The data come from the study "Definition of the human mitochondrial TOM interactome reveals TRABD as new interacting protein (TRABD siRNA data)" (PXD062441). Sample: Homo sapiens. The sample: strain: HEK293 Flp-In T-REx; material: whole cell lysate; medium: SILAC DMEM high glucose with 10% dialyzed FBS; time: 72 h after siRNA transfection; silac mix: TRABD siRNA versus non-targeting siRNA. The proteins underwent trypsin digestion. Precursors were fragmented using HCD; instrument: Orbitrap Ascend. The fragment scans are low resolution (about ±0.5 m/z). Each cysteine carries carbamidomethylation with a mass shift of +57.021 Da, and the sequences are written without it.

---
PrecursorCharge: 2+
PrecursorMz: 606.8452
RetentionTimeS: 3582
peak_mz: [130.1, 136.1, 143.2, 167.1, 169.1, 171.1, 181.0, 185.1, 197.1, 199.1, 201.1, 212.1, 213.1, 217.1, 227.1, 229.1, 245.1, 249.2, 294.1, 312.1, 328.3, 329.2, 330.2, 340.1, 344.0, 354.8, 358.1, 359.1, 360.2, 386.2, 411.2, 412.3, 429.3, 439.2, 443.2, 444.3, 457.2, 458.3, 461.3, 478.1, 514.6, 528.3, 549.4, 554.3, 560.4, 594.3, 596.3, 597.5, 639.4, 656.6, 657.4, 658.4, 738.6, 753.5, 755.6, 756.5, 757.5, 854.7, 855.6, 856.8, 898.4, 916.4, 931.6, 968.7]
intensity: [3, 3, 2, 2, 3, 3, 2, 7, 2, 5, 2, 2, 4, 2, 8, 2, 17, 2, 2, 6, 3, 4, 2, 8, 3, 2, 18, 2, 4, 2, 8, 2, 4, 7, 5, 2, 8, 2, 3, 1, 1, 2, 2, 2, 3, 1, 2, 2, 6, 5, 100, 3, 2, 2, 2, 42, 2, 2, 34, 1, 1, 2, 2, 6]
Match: EDIVVPVYLR(+10), high, 99%
Formula: C50[13C]6H91N9[15N]4O16
Error: -2.6 ppm
Matched intensity: 75%
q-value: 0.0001
Protein: Ubiquitin carboxyl-terminal hydrolase 11 (USP11, P51784)
Precursor neutral mass: 1211.676 Da
Order not shown by the fragments: E1-D2, Y8-L9
Labelled peaks:
136.1,imm(Y)
167.1,y(1)-H2O
185.1,y(1)
217.1,a(2)
227.1,b(2)-H2O
245.1,b(2)
329.2,y(5)++
340.1,b(3)-H2O
358.1,b(3)
359.1,b(3) isotope
429.3,a(4)
439.2,b(4)-H2O
443.2,y(3)-H2O
457.2,b(4)
458.3,b(4) isotope
461.3,y(3)
560.4,y(4)
639.4,y(5)-H2O
657.4,y(5)
658.4,y(5) isotope
756.5,y(6)
757.5,y(6) isotope
855.6,y(7)
856.8,y(7) isotope
968.7,y(8)